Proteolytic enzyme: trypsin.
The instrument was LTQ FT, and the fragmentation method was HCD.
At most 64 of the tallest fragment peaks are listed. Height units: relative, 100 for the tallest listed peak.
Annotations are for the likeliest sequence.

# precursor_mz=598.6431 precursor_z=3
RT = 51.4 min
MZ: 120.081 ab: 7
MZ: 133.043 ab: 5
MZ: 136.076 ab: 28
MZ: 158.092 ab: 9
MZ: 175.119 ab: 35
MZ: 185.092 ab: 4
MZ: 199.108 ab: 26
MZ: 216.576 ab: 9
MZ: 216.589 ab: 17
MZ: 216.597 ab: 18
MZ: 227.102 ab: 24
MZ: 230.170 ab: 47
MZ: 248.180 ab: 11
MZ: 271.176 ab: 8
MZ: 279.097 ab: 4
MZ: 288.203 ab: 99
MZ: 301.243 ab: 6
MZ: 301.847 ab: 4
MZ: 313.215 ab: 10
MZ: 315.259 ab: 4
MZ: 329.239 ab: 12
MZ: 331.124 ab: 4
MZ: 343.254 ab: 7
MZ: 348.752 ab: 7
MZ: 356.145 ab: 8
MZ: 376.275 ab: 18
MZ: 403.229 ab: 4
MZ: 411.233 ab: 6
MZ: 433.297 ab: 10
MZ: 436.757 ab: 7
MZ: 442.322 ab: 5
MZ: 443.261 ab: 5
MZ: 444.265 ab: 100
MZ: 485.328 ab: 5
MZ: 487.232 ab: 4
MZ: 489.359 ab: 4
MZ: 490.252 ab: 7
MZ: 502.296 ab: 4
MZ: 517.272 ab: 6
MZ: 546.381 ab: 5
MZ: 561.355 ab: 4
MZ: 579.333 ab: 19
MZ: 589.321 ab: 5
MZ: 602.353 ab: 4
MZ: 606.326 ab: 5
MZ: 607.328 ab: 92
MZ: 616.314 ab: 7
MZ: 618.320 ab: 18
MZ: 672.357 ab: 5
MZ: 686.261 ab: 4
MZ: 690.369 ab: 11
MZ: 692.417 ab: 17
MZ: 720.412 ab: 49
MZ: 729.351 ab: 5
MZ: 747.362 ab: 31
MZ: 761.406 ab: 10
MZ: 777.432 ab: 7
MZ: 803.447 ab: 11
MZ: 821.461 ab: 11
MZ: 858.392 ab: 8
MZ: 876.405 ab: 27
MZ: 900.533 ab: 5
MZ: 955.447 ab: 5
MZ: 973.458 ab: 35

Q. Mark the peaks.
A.
- 136.076: imm. Y
- 158.092: y1-NH3
- 175.119: y1
- 199.108: int(TP)
- 227.102: int(PE)
- 230.170: cleaved tag
- 271.176: y2-NH3
- 279.097: int(DY)
- 288.203: y2
- 301.243: a1
- 329.239: b1
- 331.124: int(TND)
- 356.145: int(PEE)
- 403.229: y3
- 444.265: b2
- 487.232: y8(2+)
- 517.272: y4
- 579.333: a3
- 589.321: b3-H2O
- 607.328: b3
- 618.320: y5
- 686.261: int(PEETND)
- 692.417: a4
- 720.412: b4
- 729.351: y6-H2O
- 747.362: y6
- 803.447: b5-H2O
- 821.461: b5
- 858.392: y7-H2O
- 876.405: y7
- 955.447: y8-H2O
- 973.458: y8

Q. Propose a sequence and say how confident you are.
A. (tmt)-VDYLTPEETNDLR
Est. probability: 99%

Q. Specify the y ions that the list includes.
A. y1, y2, y3, y4, y5, y6, y7 and y8.

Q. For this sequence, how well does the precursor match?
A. The computed m/z is 598.6421; the error is therefore +1.6 ppm.

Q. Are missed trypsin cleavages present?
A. No.

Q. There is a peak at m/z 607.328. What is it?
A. The ion at m/z 607.328 is b3, corresponding to the first 3 residues (VDY), charge 1+.